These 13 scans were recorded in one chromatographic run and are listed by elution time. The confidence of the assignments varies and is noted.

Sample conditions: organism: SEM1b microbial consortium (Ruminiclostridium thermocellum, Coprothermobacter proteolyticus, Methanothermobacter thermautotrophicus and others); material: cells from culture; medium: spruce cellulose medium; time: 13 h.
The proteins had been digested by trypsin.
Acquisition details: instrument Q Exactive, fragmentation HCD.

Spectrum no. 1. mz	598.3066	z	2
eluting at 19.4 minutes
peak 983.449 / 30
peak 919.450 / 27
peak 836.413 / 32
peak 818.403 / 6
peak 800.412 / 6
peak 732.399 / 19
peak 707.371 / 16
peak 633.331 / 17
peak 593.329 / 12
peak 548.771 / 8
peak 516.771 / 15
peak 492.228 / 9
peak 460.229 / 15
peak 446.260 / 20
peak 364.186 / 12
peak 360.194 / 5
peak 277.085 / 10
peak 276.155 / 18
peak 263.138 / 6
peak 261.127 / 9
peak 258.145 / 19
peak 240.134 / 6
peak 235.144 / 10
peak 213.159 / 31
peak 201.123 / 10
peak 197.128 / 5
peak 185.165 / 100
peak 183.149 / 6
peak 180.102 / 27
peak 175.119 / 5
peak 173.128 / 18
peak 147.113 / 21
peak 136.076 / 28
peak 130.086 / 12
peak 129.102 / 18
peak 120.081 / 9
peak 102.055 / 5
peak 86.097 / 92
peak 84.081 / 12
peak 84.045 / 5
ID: unassigned

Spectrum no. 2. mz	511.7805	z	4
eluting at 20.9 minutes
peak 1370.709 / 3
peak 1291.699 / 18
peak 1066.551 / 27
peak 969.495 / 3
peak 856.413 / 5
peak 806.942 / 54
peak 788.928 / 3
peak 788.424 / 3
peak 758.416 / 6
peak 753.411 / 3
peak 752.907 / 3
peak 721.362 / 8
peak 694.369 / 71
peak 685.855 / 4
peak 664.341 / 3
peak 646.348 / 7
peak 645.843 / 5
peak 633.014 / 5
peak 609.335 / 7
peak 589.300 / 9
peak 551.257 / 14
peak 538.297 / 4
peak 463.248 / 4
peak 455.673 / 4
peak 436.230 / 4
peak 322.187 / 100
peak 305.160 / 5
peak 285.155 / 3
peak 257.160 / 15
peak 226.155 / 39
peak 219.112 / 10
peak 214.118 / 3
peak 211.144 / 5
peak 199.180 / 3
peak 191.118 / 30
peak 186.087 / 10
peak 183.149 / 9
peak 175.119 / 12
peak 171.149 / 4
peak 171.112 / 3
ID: FAGGVPKPIVLREENN(+0.98)FR
Chance of being right: 0.65
Other contenders: FAGGVPKPIVLREEN(+0.98)NFR [0.35]
Too few site-determining ions to place the modification firmly.
Ion assignments, taking the likeliest candidate:
m/z 175.119: y1
m/z 183.149: internal PI-CO
m/z 186.087: internal AGG
m/z 191.118: a2
m/z 211.144: internal PI
m/z 214.118: internal GGV
m/z 219.112: b2
m/z 226.155: internal PK
m/z 285.155: internal AGGV
m/z 305.160: y2-NH3
m/z 322.187: y2
m/z 463.248: y11 3+
m/z 538.297: y13 3+
m/z 551.257: y4
m/z 589.300: y9 2+
m/z 609.335: y16 3+
m/z 633.014: y17 3+
m/z 645.843: y10 2+
m/z 646.348: y10 2+ 13C
m/z 685.855: y11-NH3 2+
m/z 694.369: y11 2+
m/z 758.416: y12 2+
m/z 806.942: y13 2+
m/z 1370.709: y11-NH3

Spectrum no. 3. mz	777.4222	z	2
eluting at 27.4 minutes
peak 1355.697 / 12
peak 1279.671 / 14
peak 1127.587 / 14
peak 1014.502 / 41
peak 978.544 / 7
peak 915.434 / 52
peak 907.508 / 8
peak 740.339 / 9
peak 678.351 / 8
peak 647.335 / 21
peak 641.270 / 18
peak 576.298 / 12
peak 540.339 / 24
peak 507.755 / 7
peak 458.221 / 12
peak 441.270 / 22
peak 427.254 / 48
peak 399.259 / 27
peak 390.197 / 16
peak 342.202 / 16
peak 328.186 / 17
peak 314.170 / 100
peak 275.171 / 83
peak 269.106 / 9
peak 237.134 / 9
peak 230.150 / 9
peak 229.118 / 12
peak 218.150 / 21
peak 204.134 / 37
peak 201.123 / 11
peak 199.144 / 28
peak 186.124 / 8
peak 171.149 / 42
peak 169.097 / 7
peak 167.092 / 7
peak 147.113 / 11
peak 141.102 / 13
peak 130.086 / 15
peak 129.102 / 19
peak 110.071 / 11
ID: unidentified

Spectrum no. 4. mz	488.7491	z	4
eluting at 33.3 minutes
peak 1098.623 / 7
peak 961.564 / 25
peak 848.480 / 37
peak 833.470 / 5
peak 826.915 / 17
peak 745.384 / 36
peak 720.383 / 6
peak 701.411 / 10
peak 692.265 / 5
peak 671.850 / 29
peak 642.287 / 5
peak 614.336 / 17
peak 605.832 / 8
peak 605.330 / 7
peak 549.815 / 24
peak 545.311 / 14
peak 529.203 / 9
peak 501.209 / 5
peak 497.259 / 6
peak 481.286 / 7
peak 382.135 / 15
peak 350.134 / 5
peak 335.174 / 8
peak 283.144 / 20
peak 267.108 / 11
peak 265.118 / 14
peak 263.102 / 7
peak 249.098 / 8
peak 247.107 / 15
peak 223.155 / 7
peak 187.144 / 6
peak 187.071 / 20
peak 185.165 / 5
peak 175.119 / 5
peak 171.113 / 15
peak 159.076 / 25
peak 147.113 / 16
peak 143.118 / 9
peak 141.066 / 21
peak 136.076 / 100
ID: LGEYFKKNIFEPLGMK with a potassium ion in place of a proton (+37.956 Da); the site is not settled
Chance of being right: 0.40
Ion assignments:
m/z 136.076: Imm-Y
m/z 143.118: a2
m/z 147.113: y1
m/z 159.076: internal GE-CO
m/z 171.113: b2
m/z 187.071: internal GE
m/z 335.174: y3
m/z 350.134: internal GEY
m/z 497.259: y12 3+
m/z 545.311: y5
m/z 671.850: y11 2+
m/z 745.384: y12 2+
m/z 826.915: y13 2+

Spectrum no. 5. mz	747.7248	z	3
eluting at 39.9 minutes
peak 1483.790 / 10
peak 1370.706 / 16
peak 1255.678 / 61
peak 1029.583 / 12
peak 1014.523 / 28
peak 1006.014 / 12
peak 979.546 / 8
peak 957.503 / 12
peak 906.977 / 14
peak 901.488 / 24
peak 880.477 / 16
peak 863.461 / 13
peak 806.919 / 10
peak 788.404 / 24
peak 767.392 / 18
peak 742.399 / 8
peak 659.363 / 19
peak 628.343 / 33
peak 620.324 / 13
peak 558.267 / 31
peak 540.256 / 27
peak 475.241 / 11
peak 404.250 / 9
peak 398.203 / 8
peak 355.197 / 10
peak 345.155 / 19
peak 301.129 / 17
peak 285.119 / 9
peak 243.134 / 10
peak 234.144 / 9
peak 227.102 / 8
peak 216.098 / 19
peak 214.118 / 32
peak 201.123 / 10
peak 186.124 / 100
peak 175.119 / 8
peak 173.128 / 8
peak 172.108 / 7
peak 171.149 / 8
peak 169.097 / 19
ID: NVNTSLELDPEKLEAINWR
Chance of being right: 0.75
Ion assignments:
m/z 173.128: internal SL-CO
m/z 175.119: y1
m/z 186.124: a2
m/z 201.123: internal SL
m/z 214.118: b2
m/z 216.098: internal NT
m/z 227.102: internal PE
m/z 243.134: internal LE
m/z 301.129: internal NW
m/z 355.197: internal PEK
m/z 475.241: y3
m/z 628.343: y10 2+
m/z 659.363: y5
m/z 742.399: y12 2+
m/z 788.404: y6
m/z 806.919: y13 2+
m/z 863.461: y14 2+
m/z 901.488: y7
m/z 906.977: y15 2+
m/z 957.503: y16 2+
m/z 1006.014: y17-NH3 2+
m/z 1014.523: y17 2+
m/z 1029.583: y8
m/z 1255.678: y10
m/z 1370.706: y11
m/z 1483.790: y12

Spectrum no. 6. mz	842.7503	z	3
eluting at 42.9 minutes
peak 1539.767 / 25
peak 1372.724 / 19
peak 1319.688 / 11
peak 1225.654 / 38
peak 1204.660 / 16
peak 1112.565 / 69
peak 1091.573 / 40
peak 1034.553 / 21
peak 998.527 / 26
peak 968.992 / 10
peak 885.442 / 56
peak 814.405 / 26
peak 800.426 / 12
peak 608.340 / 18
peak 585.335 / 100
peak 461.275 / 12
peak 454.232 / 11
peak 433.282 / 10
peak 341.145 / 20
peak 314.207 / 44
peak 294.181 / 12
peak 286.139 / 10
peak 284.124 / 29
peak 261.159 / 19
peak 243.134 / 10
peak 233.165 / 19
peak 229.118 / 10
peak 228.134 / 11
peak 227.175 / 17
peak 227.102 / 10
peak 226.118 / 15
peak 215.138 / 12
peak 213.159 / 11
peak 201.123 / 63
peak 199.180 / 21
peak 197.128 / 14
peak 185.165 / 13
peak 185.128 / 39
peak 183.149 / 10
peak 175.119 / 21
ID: AISDFGPADIGYDIGPESIK(+57.02)EFK
Chance of being right: 0.35
Ion assignments:
m/z 185.128: b2
m/z 294.181: y2
m/z 608.340: y4
m/z 1034.553: y8
m/z 1091.573: y9
m/z 1204.660: y10
m/z 1319.688: y11
m/z 1539.767: y13

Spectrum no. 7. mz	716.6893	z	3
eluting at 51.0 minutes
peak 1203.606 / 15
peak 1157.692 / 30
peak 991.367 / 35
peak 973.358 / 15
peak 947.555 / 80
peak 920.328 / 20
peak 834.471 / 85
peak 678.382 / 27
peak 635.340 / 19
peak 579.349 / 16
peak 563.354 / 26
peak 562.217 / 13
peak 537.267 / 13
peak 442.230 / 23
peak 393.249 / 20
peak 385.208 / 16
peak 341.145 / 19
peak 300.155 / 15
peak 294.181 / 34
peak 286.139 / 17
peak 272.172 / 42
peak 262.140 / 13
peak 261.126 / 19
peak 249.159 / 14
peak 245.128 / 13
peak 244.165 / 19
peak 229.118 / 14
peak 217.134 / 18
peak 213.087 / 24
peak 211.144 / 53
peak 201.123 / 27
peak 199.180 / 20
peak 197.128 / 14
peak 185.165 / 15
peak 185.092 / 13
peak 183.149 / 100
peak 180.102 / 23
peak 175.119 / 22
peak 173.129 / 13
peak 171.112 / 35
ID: IM(+15.99)DADEN(+0.98)GGAPILGVDGLVFK
Chance of being right: 0.90
Ion assignments:
m/z 171.112: internal LG
m/z 183.149: internal PI-CO
m/z 197.128: y3 2+
m/z 211.144: internal PI
m/z 261.126: b2
m/z 286.139: internal DGL
m/z 294.181: y2
m/z 385.208: internal LGVD
m/z 393.249: y3
m/z 562.217: b5
m/z 563.354: y5
m/z 579.349: y11 2+
m/z 678.382: y6
m/z 834.471: y8
m/z 920.328: b9
m/z 947.555: y9
m/z 973.358: b10-H2O
m/z 991.367: b10
m/z 1157.692: y11

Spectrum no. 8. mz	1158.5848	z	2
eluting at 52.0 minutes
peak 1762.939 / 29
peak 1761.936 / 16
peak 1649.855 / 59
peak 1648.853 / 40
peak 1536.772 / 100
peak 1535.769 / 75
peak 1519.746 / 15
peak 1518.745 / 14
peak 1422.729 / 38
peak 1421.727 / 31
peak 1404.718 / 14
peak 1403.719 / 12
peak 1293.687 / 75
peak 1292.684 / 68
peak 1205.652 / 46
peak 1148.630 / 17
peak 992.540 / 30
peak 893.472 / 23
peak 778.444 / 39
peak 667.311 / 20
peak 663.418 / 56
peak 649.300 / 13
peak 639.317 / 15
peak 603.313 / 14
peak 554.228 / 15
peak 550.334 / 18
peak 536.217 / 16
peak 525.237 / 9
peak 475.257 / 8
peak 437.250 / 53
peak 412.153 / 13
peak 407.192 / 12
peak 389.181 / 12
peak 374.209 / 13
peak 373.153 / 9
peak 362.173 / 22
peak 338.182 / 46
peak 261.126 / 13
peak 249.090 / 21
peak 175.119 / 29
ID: AAYTM(+15.99)LLNESGGVVDDLIVYR at M+1
Chance of being right: 0.99
Ion assignments:
m/z 175.119: y1
m/z 249.090: internal TM(+15.99)
m/z 261.126: internal M(+15.99)L
m/z 338.182: y2
m/z 362.173: internal TM(+15.99)L
m/z 374.209: internal M(+15.99)LL
m/z 389.181: b4-H2O
m/z 407.192: b4
m/z 412.153: internal YTM(+15.99)
m/z 437.250: y3
m/z 475.257: internal TM(+15.99)LL
m/z 525.237: internal YTM(+15.99)L
m/z 536.217: b5-H2O
m/z 550.334: y4
m/z 554.228: b5
m/z 603.313: b6-CH4SO
m/z 639.317: a6
m/z 649.300: b6-H2O
m/z 663.418: y5
m/z 667.311: b6
m/z 778.444: y6
m/z 893.472: y7
m/z 992.540: y8
m/z 1148.630: y10
m/z 1205.652: y11
m/z 1292.684: y12
m/z 1293.687: y12 13C
m/z 1403.719: y13-H2O
m/z 1404.718: y13-H2O 13C
m/z 1421.727: y13
m/z 1422.729: y13 13C
m/z 1518.745: y14-NH3
m/z 1519.746: y14-NH3 13C
m/z 1535.769: y14
m/z 1536.772: y14 13C
m/z 1648.853: y15
m/z 1649.855: y15 13C
m/z 1761.936: y16
m/z 1762.939: y16 13C

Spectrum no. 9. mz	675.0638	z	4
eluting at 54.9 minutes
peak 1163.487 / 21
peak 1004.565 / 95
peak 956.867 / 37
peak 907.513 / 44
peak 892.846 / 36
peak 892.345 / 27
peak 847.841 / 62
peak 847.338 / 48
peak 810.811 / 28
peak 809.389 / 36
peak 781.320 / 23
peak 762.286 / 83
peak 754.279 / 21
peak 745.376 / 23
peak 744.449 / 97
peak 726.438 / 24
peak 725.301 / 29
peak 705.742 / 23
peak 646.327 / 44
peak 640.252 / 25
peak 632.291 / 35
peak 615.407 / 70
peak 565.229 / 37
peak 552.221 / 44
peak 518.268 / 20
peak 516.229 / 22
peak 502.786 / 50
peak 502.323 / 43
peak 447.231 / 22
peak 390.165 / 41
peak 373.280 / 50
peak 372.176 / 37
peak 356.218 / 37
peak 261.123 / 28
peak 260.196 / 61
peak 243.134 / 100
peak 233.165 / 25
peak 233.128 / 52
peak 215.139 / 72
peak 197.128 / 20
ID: GILEENFFDMSKEDPYELELLK plus a calcium ion in place of two protons (+37.947 Da), site not determined
Chance of being right: 0.40
Ion assignments:
m/z 260.196: y2
m/z 356.218: internal LEL
m/z 372.176: internal ELE
m/z 373.280: y3
m/z 390.165: internal PYE
m/z 502.323: y4
m/z 502.786: y8 2+
m/z 615.407: y5
m/z 632.291: internal PYELE
m/z 725.301: b12 2+
m/z 726.438: y6-H2O
m/z 744.449: y6
m/z 745.376: internal PYELEL
m/z 781.320: b13-NH3 2+
m/z 847.338: b14 2+
m/z 847.841: b14 2+ 13C
m/z 907.513: y7
m/z 1004.565: y8

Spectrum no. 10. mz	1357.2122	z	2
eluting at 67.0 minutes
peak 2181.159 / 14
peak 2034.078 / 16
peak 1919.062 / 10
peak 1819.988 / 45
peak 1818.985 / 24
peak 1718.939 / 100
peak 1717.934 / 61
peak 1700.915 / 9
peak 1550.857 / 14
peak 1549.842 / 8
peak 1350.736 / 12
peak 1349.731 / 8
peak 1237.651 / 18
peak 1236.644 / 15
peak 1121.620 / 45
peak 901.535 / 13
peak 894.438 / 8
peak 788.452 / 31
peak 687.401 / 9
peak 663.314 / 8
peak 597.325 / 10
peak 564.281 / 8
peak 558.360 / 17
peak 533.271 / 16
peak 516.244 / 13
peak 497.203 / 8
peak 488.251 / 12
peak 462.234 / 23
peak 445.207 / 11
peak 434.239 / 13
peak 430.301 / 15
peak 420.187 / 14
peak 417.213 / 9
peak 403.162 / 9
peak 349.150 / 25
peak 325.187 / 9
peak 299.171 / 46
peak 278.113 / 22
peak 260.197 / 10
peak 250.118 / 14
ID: ALNYAFDVTPASLIDGYITEQGILK at M+1
Chance of being right: 0.99
Ion assignments:
m/z 250.118: internal NY-CO
m/z 260.197: y2
m/z 278.113: internal NY
m/z 299.171: b3
m/z 349.150: internal NYA
m/z 430.301: y4
m/z 434.239: a4
m/z 445.207: b4-NH3
m/z 462.234: b4
m/z 497.203: internal YAFD
m/z 516.244: b5-NH3
m/z 533.271: b5
m/z 558.360: y5
m/z 597.325: internal PASLID
m/z 663.314: b6-NH3
m/z 687.401: y6
m/z 788.452: y7
m/z 894.438: b8
m/z 901.535: y8
m/z 1121.620: y10
m/z 1236.644: y11
m/z 1237.651: y11 13C
m/z 1349.731: y12
m/z 1350.736: y12 13C
m/z 1549.842: y14
m/z 1550.857: y14 13C
m/z 1700.915: y16-NH3
m/z 1717.934: y16
m/z 1718.939: y16 13C
m/z 1818.985: y17
m/z 1819.988: y17 13C

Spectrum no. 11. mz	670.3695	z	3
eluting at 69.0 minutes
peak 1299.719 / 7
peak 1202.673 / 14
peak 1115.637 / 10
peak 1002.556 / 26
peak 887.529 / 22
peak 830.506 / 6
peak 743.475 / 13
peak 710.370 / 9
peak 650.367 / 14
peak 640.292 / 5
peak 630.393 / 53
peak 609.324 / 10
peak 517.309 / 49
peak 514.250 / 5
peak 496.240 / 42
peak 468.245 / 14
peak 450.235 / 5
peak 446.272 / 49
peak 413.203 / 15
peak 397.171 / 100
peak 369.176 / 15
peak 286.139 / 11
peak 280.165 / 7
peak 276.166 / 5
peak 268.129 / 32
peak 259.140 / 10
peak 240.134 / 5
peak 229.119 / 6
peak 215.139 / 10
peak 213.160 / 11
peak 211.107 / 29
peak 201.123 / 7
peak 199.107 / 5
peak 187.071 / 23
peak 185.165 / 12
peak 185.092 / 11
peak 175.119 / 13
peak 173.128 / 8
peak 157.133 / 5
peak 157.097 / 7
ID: IN(-17.03)GEVITPSLDGSILAGITR
Chance of being right: 0.75
Ion assignments:
m/z 157.097: internal PS-CO
m/z 173.128: internal SL-CO
m/z 175.119: y1
m/z 185.092: internal PS
m/z 185.165: internal VI-CO
m/z 187.071: internal GE
m/z 199.107: internal TP
m/z 201.123: internal SL
m/z 211.107: b2
m/z 213.160: internal VI
m/z 215.139: internal IT
m/z 229.119: internal EV
m/z 240.134: a3
m/z 259.140: y2-NH3
m/z 268.129: b3
m/z 276.166: y2
m/z 286.139: internal GEV
m/z 369.176: a4
m/z 397.171: b4
m/z 413.203: internal PSLD
m/z 446.272: y4
m/z 468.245: a5
m/z 496.240: b5
m/z 517.309: y5
m/z 609.324: b6
m/z 630.393: y6
m/z 650.367: y13 2+
m/z 710.370: b7
m/z 743.475: y7
m/z 830.506: y8
m/z 887.529: y9
m/z 1002.556: y10
m/z 1115.637: y11
m/z 1202.673: y12
m/z 1299.719: y13

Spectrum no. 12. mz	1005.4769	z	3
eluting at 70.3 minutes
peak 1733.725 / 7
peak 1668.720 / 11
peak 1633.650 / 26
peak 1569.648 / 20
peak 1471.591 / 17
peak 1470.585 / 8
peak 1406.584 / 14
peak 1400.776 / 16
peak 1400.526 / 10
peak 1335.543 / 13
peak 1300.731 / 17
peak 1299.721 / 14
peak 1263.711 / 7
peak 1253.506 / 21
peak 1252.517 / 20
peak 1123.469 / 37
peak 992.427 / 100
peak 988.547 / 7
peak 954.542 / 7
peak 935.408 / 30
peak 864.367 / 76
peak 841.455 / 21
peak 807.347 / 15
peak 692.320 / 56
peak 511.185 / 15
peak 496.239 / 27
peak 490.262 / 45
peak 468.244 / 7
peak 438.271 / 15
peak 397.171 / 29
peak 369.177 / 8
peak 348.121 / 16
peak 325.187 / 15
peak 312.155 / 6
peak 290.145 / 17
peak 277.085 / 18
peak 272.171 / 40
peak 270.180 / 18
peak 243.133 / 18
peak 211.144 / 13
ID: GVIESVAQAEALLVYAM(+15.99)EMGAGDSDSIDR at M+1
Chance of being right: 0.90
Ion assignments:
m/z 243.133: internal IE
m/z 270.180: b3
m/z 277.085: internal M(+15.99)E
m/z 290.145: y2
m/z 348.121: internal AM(+15.99)E
m/z 468.244: b5-H2O
m/z 490.262: y4
m/z 511.185: internal YAM(+15.99)E
m/z 692.320: y6
m/z 807.347: y7
m/z 864.367: y8
m/z 935.408: y9
m/z 992.427: y10
m/z 1123.469: y11
m/z 1252.517: y12
m/z 1335.543: y13-CH4SO
m/z 1406.584: y14-CH4SO
m/z 1470.585: y14
m/z 1471.591: y14 13C
m/z 1569.648: y15-CH4SO
m/z 1633.650: y15
m/z 1668.720: y16-CH4SO

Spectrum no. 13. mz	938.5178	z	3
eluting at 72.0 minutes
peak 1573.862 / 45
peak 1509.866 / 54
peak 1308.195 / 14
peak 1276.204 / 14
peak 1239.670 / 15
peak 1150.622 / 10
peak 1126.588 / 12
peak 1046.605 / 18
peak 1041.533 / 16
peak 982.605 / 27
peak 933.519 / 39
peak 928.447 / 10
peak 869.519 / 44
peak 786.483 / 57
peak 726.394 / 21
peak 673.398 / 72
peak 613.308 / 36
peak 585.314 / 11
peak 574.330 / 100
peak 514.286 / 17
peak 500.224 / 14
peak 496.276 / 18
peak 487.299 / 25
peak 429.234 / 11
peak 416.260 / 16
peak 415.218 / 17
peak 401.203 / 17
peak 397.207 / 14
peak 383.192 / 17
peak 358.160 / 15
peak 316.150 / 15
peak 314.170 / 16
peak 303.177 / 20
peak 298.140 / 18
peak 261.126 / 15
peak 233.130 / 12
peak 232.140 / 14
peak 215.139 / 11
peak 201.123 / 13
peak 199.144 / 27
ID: VVDSLITNFHLPESTLIM(+15.99)LVSALAGR at M+1
Chance of being right: 0.99
Ion assignments:
m/z 199.144: b2
m/z 201.123: internal SL
m/z 215.139: internal IT
m/z 232.140: y2
m/z 233.130: internal IM(+15.99)-CO
m/z 261.126: internal IM(+15.99)
m/z 298.140: internal DSL-H2O
m/z 303.177: y3
m/z 314.170: b3
m/z 316.150: internal DSL
m/z 383.192: b4-H2O
m/z 401.203: b4
m/z 415.218: internal VDSL
m/z 416.260: y4
m/z 429.234: internal DSLI
m/z 487.299: y5
m/z 496.276: b5-H2O
m/z 500.224: internal TNFH
m/z 514.286: b5
m/z 574.330: y6
m/z 673.398: y7
m/z 786.483: y8
m/z 869.519: y9-CH4SO
m/z 933.519: y9
m/z 982.605: y10-CH4SO
m/z 1046.605: y10
m/z 1126.588: b10
m/z 1239.670: b11
m/z 1509.866: y15-CH4SO
m/z 1573.862: y15